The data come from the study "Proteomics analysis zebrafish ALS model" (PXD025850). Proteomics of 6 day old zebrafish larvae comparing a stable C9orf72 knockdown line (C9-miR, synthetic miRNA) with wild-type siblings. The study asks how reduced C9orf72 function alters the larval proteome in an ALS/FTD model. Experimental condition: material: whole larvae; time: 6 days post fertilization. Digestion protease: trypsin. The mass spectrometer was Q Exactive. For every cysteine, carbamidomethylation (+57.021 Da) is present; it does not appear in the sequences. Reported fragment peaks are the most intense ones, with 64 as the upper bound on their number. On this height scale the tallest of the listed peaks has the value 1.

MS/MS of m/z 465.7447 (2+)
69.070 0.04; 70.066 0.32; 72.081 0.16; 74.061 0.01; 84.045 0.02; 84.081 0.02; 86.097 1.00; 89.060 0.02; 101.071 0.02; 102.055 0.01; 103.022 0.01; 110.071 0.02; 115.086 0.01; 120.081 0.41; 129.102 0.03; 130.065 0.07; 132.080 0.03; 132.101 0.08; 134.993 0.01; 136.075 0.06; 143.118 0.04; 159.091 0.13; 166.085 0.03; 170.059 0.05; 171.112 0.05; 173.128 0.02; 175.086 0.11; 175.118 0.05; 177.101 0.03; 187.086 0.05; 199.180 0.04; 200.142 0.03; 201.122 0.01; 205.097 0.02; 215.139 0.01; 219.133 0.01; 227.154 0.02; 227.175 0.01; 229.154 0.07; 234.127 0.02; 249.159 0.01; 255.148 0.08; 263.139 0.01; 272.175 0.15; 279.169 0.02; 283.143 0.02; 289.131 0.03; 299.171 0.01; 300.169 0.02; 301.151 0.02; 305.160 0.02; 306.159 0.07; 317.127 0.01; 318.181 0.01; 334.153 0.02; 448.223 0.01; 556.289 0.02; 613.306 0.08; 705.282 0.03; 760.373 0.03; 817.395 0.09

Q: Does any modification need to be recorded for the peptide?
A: The answer is no.

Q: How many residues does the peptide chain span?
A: Number of residues: 8.

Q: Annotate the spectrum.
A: L/I immonium = 86.097, F immonium = 120.081, a2 = 143.118, b2 = 171.112, y1 = 175.118, int(GF-CO) = 177.101, int(GF) = 205.097, b3-H2O = 300.169, y2-NH3 = 305.160, b3 = 318.181, y4 = 556.289, y5 = 613.306, y6 = 760.373, y7 = 817.395

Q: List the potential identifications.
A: IGFGSFFR (confident, 99%)

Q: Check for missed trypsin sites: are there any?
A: There are none.